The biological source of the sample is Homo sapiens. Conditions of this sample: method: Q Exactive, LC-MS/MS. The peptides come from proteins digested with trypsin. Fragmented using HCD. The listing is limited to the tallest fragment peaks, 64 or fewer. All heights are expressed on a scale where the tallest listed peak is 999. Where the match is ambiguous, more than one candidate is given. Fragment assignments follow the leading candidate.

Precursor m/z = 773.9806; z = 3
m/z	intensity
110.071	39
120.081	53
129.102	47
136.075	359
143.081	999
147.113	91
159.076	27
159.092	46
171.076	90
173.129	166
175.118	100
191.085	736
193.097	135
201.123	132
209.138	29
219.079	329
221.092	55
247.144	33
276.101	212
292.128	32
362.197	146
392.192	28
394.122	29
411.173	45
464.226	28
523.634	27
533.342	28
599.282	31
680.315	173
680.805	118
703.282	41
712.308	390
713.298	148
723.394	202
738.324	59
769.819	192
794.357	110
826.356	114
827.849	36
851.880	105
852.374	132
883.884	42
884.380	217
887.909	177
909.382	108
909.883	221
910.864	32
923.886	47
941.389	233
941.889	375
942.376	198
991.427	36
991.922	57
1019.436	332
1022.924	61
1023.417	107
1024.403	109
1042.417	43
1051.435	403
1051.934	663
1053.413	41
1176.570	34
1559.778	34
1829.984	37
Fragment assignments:
175.118 y1 +R
723.394 y6
362.197 y6++
712.308 y12++
769.819 y13++ +D
826.356 y14++ +L
883.884 y15++ +D
941.389 y16++ +D
1022.924 y17++ +Y
1051.435 y18++ +G
219.079 b2 +SM
276.101 b3 +G
851.880 y15-CH4SO++
1019.436 y18-CH4SO++
1042.417 y18-H2O++
191.085 a2
394.122 internal YDD
136.075 imm Y
852.374 y15-CH4SO++ iso1
941.889 y16++ iso1
1023.417 y17++ iso1
1051.934 y18++ iso1
Assignment: SMGYDDLDYGM(ox)MSDYGTARR 0.45; alternatively SMGYDDLDYGMM(ox)SDYGTARR 0.45
The peaks do not settle the modification site.
Species: Homo sapiens
Measured neutral mass: 2318.920 Da